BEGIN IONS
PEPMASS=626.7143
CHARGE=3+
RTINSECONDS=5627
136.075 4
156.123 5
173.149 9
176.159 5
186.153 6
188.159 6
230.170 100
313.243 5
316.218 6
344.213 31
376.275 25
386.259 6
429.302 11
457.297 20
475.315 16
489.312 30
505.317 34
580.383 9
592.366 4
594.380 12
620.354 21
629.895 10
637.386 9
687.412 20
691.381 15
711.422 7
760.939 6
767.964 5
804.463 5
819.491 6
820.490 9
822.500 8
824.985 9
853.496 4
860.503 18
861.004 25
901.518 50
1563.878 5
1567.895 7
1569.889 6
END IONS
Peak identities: 376.275 [y1+ +K[+229.1629]]; 620.354 [y3+ +M[+15.9949]P]; 489.312 [y4++ +K[+229.1629]]; 711.422 [y8++]; 457.297 [b2+ +[+229.1629]-VQ]; 901.518 [b6+]; 629.895 [b7++ +K[+229.1629]]; 637.386 [b4-CH4SO+]; 429.302 [a2+]; 230.170 [tag ion]
Best candidate: [+229.1629]-VQM[+15.9949]PSLK[+229.1629]M[+15.9949]PK[+229.1629]
Posterior probability: 30%
Alternatives: [+229.1629]-NLK[+229.1629]SASRIVFER (10%)
Different peptides fit this precursor.
Measured neutral mass: 1877.121 Da

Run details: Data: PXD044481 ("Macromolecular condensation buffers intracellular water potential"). The sample was obtained from Mus musculus. Recorded for this sample: material: primary lung fibroblasts; tmt channels: control, hypoosmotic, hyperosmotic, low temperature, high temperature (duplicates) mixed in one run. The protein sample was treated with trypsin for digestion. The peptide ions were fragmented by HCD; the mass spectrometer was Q Exactive.